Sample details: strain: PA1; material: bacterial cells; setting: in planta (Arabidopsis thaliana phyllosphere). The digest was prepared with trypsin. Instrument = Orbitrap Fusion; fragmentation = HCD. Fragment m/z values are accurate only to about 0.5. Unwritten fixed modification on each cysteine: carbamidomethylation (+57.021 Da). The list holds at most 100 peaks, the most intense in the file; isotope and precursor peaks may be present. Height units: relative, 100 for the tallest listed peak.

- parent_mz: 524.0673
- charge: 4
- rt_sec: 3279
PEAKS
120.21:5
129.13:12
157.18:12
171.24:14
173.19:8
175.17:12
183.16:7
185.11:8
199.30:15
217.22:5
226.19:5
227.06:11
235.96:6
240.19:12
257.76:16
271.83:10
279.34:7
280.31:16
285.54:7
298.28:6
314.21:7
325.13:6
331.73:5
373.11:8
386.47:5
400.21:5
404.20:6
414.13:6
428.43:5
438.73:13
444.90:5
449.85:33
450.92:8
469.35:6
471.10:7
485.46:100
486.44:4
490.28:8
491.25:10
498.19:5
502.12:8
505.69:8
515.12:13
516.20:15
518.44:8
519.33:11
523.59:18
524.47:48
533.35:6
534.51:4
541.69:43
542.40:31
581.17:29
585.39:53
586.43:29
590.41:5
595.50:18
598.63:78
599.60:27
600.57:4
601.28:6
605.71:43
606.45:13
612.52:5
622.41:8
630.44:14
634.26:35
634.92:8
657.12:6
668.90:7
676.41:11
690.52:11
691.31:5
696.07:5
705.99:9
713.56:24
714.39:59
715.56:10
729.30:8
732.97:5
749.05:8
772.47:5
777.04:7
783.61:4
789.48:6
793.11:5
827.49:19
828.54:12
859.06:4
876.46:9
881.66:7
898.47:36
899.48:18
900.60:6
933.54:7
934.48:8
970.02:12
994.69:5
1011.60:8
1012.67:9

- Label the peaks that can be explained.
  157.18 y1-H2O; 175.17 y1; 183.16 b2-NH3; 271.83 b6^2+; 400.21 b4; 449.85 b10^2+; 485.46 y9^2+; 541.69 y10^2+ or y16^3+; 585.39 y5; 598.63 y11^2+ or b13^2+; 634.26 y12^2+; 690.52 y13^2+; 713.56 y6; 714.39 b8; 715.56 b8 iso1; 827.49 b9; 828.54 b9 iso1; 898.47 y8 or b10; 1011.60 b11

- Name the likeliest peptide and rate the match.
  KATVAAGDLALIAGQKPVITR [confident]